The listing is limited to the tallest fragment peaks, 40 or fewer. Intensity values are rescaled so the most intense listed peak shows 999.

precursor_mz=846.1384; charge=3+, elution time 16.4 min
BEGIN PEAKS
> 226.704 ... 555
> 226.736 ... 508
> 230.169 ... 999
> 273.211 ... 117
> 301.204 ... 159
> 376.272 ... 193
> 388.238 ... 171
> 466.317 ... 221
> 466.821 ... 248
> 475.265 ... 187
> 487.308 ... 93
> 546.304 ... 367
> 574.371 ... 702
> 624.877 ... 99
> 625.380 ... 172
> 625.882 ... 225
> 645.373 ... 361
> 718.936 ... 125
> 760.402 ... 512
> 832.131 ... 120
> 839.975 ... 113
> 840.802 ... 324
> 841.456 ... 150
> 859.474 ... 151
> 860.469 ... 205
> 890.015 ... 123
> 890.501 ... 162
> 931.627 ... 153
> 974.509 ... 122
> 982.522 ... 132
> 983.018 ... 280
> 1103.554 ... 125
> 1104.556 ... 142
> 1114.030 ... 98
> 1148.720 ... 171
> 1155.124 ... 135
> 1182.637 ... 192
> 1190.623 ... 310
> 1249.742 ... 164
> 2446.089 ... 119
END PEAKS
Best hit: (+229.16)-ASSAVDVNESVTSEK(+229.16)PTK(+229.16)
ID confidence: confident
Mods: a TMT 6/10/11-plex tag on the N-terminus, a TMT 6/10/11-plex tag on K15 and a TMT 6/10/11-plex tag on K18 | Theoretical neutral mass: 2535.4000 Da | Explained intensity: 51% | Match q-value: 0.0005 | Observed mass: 2535.393 Da | Specificity: one end was not made by the enzyme | Order taken from the database: N8-V11, T12-E14, P16-T17
Marked peaks:
- cleaved tag, 230.169
- a1, 273.211
- b1, 301.204
- y1, 376.272
- b2, 388.238
- y4^2+, 466.317
- y4^2+ M+1, 466.821
- b3, 475.265
- internal EK(+229.16), 487.308
- b4, 546.304
- y3, 574.371
- y7^2+, 624.877
- b5, 645.373
- b6, 760.402
- b7-H2O, 841.456
- b7, 859.474
- y4, 931.627

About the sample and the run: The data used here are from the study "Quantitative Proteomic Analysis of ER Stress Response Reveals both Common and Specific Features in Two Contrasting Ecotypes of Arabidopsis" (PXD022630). Organism of origin: Arabidopsis thaliana. Sample conditions: material: whole seedlings. Digestion enzyme: trypsin. The measurements used Q Exactive as the mass spectrometer and HCD for fragmentation.